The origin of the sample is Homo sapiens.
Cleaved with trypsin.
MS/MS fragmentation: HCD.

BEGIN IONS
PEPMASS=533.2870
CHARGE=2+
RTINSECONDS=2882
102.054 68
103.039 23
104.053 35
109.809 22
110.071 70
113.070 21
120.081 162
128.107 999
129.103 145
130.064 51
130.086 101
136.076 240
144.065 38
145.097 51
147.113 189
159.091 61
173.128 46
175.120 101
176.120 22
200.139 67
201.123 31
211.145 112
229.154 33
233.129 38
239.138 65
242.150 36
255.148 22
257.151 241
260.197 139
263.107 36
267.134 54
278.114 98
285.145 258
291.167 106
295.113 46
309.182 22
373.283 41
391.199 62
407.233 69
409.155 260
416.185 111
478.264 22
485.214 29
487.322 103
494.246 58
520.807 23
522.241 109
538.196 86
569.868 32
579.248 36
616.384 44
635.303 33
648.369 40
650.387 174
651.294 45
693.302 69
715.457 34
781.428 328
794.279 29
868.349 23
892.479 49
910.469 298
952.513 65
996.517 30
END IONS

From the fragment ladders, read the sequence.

For precursor m/z 533.2870 and charge 2+: neutral mass 1064.559 Da.

y ladder (C-terminus first), start = water + proton (19.018):
y1 147.113: +128.095 = K
y2 260.197: +113.084 = L/I
y3 373.283: +113.086 = L/I
y4 487.322: +114.039 = N
y5 650.387: +163.065 = Y
y6 781.428: +131.041 = M
y7 910.469: +129.041 = E
Delta mass, final y ion to intact peptide (MH+): 155.10 = L/I with the terminal +42.01

b series read N-terminus first; origin at a proton (1.007):
b2 285.145: +284.138 = possibly F + H
b3 416.185: +131.040 = M
b4 579.248: +163.063 = Y

(+42.01)-LEMYNILK matches; calculated mass 1064.558 Da. The ladders do not distinguish L from I.

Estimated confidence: high, 99%
Peaks accounted for: 102.05 immonium E | 104.05 immonium M | 128.11 a1+ | 129.10 y1-H2O+ | 130.09 y1-NH3+ | 136.08 immonium Y | 147.11 y1+ | 257.15 a2+ | 260.20 y2+ | 267.13 b2-H2O+ | 278.11 int YN | 285.15 b2+ | 295.11 int MY | 373.28 y3+ | 391.20 int YNI | 409.16 int MYN | 416.19 b3+ | 487.32 y4+ | 522.24 int MYNI | 538.20 int EMYN | 579.25 b4+ | 650.39 y5+ | 781.43 y6+ | 910.47 y7+